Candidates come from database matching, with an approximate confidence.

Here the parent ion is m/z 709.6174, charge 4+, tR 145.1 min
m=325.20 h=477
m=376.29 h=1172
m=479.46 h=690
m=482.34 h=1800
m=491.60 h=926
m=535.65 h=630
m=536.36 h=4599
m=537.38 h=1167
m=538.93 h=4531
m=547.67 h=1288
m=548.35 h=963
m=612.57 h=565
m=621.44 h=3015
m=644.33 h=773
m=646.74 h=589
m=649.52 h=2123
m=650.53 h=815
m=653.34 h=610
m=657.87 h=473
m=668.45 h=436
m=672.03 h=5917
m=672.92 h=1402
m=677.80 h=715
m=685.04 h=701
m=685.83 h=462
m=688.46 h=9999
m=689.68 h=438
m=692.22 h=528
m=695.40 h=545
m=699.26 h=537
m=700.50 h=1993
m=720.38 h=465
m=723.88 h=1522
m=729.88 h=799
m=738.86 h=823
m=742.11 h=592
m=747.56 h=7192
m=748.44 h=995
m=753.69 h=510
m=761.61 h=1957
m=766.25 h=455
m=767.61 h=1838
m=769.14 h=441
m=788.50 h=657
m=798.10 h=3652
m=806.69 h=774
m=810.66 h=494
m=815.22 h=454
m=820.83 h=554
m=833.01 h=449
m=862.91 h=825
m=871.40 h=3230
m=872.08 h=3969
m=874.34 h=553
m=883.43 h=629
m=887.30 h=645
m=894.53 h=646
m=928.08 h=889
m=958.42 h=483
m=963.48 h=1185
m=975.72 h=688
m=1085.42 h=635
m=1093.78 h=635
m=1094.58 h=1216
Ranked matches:
* [TMT6plex]-EMYLQSLFTPGQFTNEALC[Carbamidomethyl]K[TMT6plex] | secure, 99%
Calculated monoisotopic mass: 2834.4389 Da
Share of listed intensity explained: 45%
Organism: Homo sapiens
Precursor neutral mass: 2834.440 Da
Order not shown by the fragments: E1-Y3, L4-Q5, S6-L7, P10-T14, N15-A17
Interpreted peaks:
325.20 y3²⁺
376.29 y1
482.34 y6²⁺
536.36 y2
537.38 y2 M+1
621.44 b8²⁺
649.52 y3
650.53 y3 M+1
653.34 b3
672.03 b9²⁺
738.86 y11-NH3²⁺ or y11-H2O²⁺
747.56 y11²⁺
798.10 y12²⁺
862.91 y13-NH3²⁺ or y13-H2O²⁺
871.40 y13²⁺
894.53 b5
928.08 y14²⁺ or b14-H2O²⁺
963.48 y6
1094.58 b7

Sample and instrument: Taxonomy: Homo sapiens. Experimental condition: fraction: 2. The proteins underwent trypsin digestion. Acquired on Orbitrap Fusion Lumos with CID. The fragment scans are low resolution (about ±0.5 m/z).